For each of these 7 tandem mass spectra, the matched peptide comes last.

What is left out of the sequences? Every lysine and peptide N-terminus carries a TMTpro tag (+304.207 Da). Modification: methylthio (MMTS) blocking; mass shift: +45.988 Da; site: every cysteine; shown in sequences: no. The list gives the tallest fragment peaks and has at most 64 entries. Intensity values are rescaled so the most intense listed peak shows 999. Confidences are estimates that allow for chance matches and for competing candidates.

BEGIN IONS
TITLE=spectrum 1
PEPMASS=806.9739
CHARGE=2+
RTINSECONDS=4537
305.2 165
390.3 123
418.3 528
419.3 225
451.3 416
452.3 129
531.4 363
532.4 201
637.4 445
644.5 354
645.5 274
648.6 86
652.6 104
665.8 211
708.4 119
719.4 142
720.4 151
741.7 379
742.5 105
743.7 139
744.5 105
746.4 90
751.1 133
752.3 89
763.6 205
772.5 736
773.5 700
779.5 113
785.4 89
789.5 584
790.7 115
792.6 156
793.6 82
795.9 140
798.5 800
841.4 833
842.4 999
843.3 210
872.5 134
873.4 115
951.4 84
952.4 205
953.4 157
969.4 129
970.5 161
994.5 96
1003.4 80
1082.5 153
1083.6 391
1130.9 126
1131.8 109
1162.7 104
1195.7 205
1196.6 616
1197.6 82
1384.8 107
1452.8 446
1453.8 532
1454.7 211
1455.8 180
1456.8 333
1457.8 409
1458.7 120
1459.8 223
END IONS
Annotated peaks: 390.3 (a1), 418.3 (b1), 451.3 (y1), 452.3 (y1 M+1), 531.4 (b2), 644.5 (b3), 772.5 (b4), 841.4 (y5), 951.4 (y6-H2O), 952.4 (y6-NH3), 953.4 (y6-NH3 M+1), 969.4 (y6), 1082.5 (y7), 1162.7 (b8), 1195.7 (y8)
Best hit: IILQPCGSK (prob. 0.99)
Mass error: -0.3 ppm
Source protein: Corneodesmosin (CDSN, Q15517)
Species: Homo sapiens
Residues whose order the peaks leave open: P5-S8

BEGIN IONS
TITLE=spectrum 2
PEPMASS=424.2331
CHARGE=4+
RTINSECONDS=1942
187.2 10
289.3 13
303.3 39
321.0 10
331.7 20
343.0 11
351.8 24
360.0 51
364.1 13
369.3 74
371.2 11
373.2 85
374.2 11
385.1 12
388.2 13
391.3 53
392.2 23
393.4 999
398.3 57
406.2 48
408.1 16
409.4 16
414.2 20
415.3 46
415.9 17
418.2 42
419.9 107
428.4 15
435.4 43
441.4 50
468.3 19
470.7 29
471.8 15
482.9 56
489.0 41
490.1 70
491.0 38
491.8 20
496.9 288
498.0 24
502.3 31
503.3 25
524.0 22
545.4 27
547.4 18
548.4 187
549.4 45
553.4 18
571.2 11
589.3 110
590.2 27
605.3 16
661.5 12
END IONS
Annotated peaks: 351.8 (y6²⁺), 373.2 (y3), 374.2 (y3 M+1), 489.0 (y8²⁺), 496.9 (b5²⁺), 502.3 (y4), 545.4 (y9²⁺), 589.3 (y5), 590.2 (y5 M+1)
Best hit: YHIHHISEPTR (prob. 0.99)
Mass error: +0.7 ppm
Source protein: Tyrosine-protein phosphatase non-receptor type 13 (PTPN13, Q12923)
Species: Homo sapiens
Residues whose order the peaks leave open: Y1-H2, P9-R11

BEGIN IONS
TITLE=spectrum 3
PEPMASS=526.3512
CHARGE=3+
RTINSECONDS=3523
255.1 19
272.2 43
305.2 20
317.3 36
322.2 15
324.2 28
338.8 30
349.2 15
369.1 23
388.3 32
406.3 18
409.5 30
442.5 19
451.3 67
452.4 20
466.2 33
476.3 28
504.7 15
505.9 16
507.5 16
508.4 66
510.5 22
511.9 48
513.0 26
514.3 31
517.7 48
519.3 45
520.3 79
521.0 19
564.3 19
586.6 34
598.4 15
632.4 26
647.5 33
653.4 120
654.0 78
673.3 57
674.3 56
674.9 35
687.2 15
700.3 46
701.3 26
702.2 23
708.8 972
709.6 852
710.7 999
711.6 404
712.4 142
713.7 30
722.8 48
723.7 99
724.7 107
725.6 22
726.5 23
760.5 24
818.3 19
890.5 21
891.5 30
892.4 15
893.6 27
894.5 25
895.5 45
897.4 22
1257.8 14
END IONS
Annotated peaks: 272.2 (y2), 409.5 (y4²⁺), 519.3 (b2), 586.6 (y7²⁺), 632.4 (b3), 653.4 (b6²⁺), 760.5 (b4)
Best hit: TIIQLKPR (prob. 0.90)
Mass error: -0.2 ppm
Source protein: Dystonin (DST, Q03001)
Species: Homo sapiens
Residues whose order the peaks leave open: L5-K6, P7-R8

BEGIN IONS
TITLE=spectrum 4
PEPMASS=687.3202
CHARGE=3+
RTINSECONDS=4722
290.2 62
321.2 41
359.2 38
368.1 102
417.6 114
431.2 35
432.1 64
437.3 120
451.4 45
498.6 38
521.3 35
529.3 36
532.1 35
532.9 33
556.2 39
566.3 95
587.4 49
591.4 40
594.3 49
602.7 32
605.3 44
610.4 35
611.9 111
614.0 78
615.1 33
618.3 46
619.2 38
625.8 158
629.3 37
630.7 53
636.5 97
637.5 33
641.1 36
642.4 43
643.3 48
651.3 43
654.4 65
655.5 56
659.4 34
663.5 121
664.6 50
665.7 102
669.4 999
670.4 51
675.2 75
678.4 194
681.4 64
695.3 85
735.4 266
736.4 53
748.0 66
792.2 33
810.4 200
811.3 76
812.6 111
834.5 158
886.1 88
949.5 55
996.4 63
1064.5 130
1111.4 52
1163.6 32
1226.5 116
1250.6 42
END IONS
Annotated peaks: 290.2 (y2), 437.3 (y3), 532.9 (b7²⁺), 556.2 (y8²⁺), 566.3 (y4), 614.0 (y9²⁺), 625.8 (b8²⁺), 636.5 (b3), 637.5 (b3 M+1), 663.5 (y10²⁺), 678.4 (y5-NH3), 695.3 (y5), 735.4 (b4), 736.4 (b4 M+1), 748.0 (b10²⁺), 810.4 (y6), 811.3 (y6 M+1), 812.6 (b11²⁺), 834.5 (b5), 886.1 (b12²⁺), 949.5 (b6), 996.4 (y7), 1064.5 (b7), 1111.4 (y8), 1226.5 (y9), 1250.6 (b8)
Best hit: TETVVDDWDEEFDR (prob. 0.99)
Mass error: +2.2 ppm
Source protein: Ubiquitin carboxyl-terminal hydrolase 36 (USP36, Q9P275)
Species: Homo sapiens
Residues whose order the peaks leave open: T1-T3, D13-R14

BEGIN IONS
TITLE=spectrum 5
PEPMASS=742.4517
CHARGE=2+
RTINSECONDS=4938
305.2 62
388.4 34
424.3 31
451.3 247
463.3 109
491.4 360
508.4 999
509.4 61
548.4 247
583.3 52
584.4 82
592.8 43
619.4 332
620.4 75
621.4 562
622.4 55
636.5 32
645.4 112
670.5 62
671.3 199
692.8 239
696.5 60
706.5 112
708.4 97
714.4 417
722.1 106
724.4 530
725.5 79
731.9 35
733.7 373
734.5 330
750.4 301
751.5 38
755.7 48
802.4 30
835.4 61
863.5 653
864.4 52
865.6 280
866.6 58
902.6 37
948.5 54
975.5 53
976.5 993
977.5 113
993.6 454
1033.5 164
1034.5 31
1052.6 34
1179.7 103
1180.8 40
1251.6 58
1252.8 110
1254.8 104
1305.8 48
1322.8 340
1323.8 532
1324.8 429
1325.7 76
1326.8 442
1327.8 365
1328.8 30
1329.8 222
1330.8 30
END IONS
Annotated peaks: 451.3 (y1), 463.3 (a1), 491.4 (b1), 508.4 (y2), 509.4 (y2 M+1), 619.4 (b2), 620.4 (b2 M+1), 621.4 (y3), 622.4 (y3 M+1), 733.7 (p-H2O²⁺), 734.5 (y4), 750.4 (b3), 751.5 (b3 M+1), 835.4 (a4), 863.5 (b4), 864.4 (b4 M+1), 865.6 (y5), 866.6 (y5 M+1), 948.5 (a5), 976.5 (b5), 977.5 (b5 M+1), 993.6 (y6), 1033.5 (b6), 1034.5 (b6 M+1)
Best hit: WQMLIGK (prob. 0.99)
Mass error: +0.7 ppm
Source protein: Zinc finger CCCH-type antiviral protein 1 (ZC3HAV1, Q7Z2W4)
Species: Homo sapiens
Residues whose order the peaks leave open: none

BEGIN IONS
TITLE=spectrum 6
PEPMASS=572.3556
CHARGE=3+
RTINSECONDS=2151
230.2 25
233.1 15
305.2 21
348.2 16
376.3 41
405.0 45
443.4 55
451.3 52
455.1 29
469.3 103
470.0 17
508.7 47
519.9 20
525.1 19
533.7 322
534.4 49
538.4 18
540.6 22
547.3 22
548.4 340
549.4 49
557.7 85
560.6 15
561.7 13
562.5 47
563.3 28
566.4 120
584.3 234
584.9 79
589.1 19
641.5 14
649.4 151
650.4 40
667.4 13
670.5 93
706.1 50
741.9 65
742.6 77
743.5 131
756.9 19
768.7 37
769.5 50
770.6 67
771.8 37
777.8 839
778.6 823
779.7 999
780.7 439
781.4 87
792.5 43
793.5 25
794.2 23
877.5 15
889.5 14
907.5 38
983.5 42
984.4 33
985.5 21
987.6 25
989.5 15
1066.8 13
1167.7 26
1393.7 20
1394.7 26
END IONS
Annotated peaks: 376.3 (b1), 405.0 (b2²⁺), 451.3 (y1), 469.3 (b3²⁺), 533.7 (b4²⁺), 548.4 (y2), 549.4 (y2 M+1), 566.4 (p-H2O³⁺), 584.3 (b5²⁺), 649.4 (y3), 650.4 (y3 M+1), 670.5 (y6²⁺), 907.5 (y5), 1167.7 (b5)
Best hit: AKEETPK (prob. 0.99)
Mass error: +0.2 ppm
Source protein: E3 ubiquitin-protein ligase RBBP6 (RBBP6, Q7Z6E9)
Species: Homo sapiens
Residues whose order the peaks leave open: none

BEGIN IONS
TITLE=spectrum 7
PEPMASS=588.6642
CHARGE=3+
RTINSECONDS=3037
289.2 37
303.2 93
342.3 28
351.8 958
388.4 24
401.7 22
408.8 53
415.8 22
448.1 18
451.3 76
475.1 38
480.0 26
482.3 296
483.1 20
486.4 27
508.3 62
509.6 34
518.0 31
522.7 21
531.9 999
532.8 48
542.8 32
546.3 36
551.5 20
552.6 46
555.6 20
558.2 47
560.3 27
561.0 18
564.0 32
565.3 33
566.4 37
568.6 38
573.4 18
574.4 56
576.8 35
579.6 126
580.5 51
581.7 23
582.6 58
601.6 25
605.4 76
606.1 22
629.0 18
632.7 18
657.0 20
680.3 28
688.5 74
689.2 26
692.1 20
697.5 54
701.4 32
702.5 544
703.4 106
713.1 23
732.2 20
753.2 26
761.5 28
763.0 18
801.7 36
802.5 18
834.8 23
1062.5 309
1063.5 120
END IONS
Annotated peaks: 303.2 (y3²⁺), 351.8 (y4²⁺), 408.8 (b5²⁺), 451.3 (y1), 482.3 (b6²⁺), 508.3 (y2), 531.9 (b7²⁺), 565.3 (b2), 605.4 (y3), 702.5 (y4), 703.4 (y4 M+1), 1062.5 (b7), 1063.5 (b7 M+1)
Best hit: MEGGHFVPPGK (prob. 0.99)
Mass error: +1.3 ppm
Source protein: 182 kDa tankyrase-1-binding protein (TNKS1BP1, Q9C0C2)
Species: Homo sapiens
Residues whose order the peaks leave open: M1-E2, G3-H5

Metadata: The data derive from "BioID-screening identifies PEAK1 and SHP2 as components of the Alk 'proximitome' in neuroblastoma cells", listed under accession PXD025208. The sample analysed here came from Homo sapiens. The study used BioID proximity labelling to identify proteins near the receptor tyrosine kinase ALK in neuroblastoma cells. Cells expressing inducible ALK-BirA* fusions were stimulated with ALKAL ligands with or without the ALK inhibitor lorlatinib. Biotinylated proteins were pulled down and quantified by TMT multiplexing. The sample: strain: neuroblastoma cell line expressing inducible ALK-BirA*; material: cells; extract: streptavidin pull-down of biotinylated proteins. Digested with trypsin. MS2 spectra: CID, acquired on Orbitrap Fusion Lumos. Fragments were measured at unit resolution, so match them within 0.5 m/z.